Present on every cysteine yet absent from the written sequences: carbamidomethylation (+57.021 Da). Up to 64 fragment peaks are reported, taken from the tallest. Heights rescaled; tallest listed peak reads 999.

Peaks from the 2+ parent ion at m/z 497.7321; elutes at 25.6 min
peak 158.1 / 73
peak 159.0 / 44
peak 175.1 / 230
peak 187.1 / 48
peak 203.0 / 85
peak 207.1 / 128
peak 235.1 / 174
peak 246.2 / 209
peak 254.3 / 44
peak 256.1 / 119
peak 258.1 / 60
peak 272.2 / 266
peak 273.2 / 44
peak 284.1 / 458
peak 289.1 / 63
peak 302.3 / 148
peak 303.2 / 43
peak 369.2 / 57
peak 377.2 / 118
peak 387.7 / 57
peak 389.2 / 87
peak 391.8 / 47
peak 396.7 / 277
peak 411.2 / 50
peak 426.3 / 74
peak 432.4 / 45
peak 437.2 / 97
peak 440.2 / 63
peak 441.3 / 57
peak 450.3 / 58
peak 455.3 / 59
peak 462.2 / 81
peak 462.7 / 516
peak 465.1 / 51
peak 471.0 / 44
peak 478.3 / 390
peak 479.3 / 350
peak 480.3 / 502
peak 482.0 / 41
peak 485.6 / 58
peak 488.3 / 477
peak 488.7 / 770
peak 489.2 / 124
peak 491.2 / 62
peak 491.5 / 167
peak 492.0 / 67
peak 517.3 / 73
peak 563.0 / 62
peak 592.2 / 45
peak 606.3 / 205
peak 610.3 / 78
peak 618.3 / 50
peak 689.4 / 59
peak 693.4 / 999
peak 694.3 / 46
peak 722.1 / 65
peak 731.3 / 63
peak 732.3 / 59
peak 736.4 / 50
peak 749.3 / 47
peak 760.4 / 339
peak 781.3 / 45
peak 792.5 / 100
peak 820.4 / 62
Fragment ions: 246.2 -> y2; 377.2 -> y3; 478.3 -> y4; 606.3 -> y5; 693.4 -> y6; 792.5 -> y7; 396.7 -> y7^2; 440.2 -> y8^2; 203.0 -> b2; 302.3 -> b3; 389.2 -> b4; 517.3 -> b5; 618.3 -> b6; 749.3 -> b7; 820.4 -> b8; 158.1 -> y1-NH3; 284.1 -> b3-H2O; 731.3 -> b7-H2O; 175.1 -> y1 or a2; 488.7 -> precursor-H2O^2; 694.3 -> y6+i
Proposed peptide: DSVSQTMAR
Match probability: 99%
Competing matches: none close
Modifications: none
Elemental formula: C38H67N13O16S
Theoretical neutral mass: 993.4549 Da
Error: -5.3 ppm
Intensity explained: 48%
Bonds covered: 8 of 8
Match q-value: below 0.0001
Protein: PH domain-containing protein (AB1Y20_004597, A0AB34IWN7)
Protein positions: 70-78
Stretches of unproven order: none

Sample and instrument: The sample is from Prymnesium parvum. Sample conditions: strain: 12B1; material: lyophilized cell pellet; extract: tryptic peptides (urea/SDS lysate). The digest was prepared with trypsin. Mass spectrometer Orbitrap Fusion, fragmentation CID. Low-resolution MS/MS; allow 0.5 m/z on fragment masses.